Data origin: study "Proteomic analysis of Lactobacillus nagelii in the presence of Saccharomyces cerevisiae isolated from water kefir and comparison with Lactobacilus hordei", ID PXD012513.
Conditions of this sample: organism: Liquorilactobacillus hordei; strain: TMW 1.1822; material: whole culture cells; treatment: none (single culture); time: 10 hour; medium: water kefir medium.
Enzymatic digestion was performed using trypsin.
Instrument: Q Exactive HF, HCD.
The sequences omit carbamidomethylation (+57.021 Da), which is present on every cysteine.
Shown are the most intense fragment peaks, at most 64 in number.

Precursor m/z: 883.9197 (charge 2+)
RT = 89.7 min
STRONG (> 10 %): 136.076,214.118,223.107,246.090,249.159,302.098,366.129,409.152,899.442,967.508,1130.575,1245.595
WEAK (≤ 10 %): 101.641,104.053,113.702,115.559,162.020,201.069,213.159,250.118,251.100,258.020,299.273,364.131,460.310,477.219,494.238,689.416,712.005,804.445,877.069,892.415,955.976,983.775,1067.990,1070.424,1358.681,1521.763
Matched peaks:
| m/z | ion |
|---|---|
| 460.310 | y4 |
| 689.416 | y6 |
| 804.445 | y7 |
| 967.508 | y8 |
| 1130.575 | y9 |
| 1245.595 | y10 |
| 1358.681 | y11 |
| 246.090 | b2 |
| 409.152 | b3 |
| 213.159 | int(LV) |
| 104.053 | imm M |
| 136.076 | imm Y |
Candidate sequences:
#1 MNYLDYYDTQTLVK (very strong, 99%)
PTMs: none; Molecular formula: C80H119N17O26S; Mass error: +0.9 ppm; Backbone bonds with an ion: 8 of 13; Protein match: Peptide ABC transporter permease (BSQ49_05395, A0A3Q8C9G3); Location: 64-77; Organism: Liquorilactobacillus hordei